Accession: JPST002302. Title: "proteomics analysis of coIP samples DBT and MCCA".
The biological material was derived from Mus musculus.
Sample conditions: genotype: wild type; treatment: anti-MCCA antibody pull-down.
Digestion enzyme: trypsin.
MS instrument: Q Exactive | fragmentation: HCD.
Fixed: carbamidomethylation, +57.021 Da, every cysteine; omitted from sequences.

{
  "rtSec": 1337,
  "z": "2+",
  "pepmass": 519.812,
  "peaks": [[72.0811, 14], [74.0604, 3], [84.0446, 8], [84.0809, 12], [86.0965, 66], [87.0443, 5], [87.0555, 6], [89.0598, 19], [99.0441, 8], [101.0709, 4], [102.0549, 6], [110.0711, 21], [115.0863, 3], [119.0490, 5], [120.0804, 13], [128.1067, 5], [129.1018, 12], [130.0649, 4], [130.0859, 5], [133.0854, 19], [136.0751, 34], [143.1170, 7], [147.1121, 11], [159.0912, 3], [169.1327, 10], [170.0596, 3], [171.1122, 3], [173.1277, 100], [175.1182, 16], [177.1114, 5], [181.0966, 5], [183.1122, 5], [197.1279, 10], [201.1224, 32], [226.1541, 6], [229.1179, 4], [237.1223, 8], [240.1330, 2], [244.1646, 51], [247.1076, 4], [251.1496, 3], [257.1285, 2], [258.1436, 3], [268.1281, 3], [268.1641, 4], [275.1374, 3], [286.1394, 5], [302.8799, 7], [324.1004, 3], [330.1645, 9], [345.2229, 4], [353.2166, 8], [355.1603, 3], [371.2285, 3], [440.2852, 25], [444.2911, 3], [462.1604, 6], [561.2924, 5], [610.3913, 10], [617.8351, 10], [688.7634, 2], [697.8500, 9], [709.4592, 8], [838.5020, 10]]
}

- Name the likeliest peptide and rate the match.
  SIEVGIPVPK - 99%

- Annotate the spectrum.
  a2 at 173.13 | Imm-L/I at 86.10 | y2 at 244.16 | b2 at 201.12 | y4 at 440.29 | Imm-V at 72.08 | Imm-K-NH3 at 84.08 | y1-H2O at 129.10 | y1 at 147.11 | y6 at 610.39 | int. PV-CO at 169.13 | int. PV at 197.13 | y8 at 838.50 | b3 at 330.16 | Imm-E-H2O at 84.04 | y7 at 709.46 | int. GI-CO at 143.12 | Imm-E at 102.05 | y2-H2O at 226.15 | b2-H2O at 183.11 | int. EVG at 286.14 | y1-NH3 at 130.09 | int. GIP at 268.16 | int. EV at 229.12 | int. GI at 171.11 | int. EVG-H2O at 268.13

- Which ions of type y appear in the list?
  y1, y2, y4, y6, y7 and y8.